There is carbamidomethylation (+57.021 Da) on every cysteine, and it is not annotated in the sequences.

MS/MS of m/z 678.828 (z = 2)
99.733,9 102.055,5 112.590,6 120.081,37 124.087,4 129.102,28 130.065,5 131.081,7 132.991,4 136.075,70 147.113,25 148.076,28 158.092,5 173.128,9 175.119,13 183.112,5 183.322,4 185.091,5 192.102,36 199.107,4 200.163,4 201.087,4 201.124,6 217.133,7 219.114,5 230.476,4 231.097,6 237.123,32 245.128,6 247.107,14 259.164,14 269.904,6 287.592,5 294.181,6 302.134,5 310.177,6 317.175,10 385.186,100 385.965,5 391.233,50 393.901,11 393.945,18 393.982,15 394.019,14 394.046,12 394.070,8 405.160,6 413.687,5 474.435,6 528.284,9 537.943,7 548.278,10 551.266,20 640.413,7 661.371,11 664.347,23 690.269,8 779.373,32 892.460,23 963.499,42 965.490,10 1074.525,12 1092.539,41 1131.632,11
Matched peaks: y1 +K = 147.113, y2 +F = 294.181, y3 +P = 391.233, y4 +C = 551.266, y5 +L = 664.347, y6 +D = 779.373, y7 +L = 892.460, y8 +A = 963.499, y9 +E = 1092.539, y1-H2O = 129.102, y9-H2O = 1074.525, b2-H2O = 247.107, a2 = 237.123, int(EA) = 201.087, int(PF-CO) = 217.133, int(TE) = 231.097, int(PF) = 245.128, int(TEA) = 302.134, int(CPF) = 405.160, immonium E = 102.055, immonium F = 120.081, immonium Y = 136.075
Candidate sequences:
1. YTEALDLCPFK (0.99)
Modified residues: only the fixed ones | Matched intensity: 51% | Neutral mass: 1355.641 Da | Order not shown by the fragments: Y1-T2

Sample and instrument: Sampled organism(s): Schistosoma mansoni. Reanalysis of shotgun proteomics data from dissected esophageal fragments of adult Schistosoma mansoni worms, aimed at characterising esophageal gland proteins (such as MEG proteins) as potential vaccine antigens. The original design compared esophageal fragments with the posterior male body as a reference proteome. Experimental condition: material: esophageal fragment of adult worm; time: adult, 45 days after mouse infection. Proteolysis: trypsin. The mass spectrometer used for acquisition was Q Exactive HF.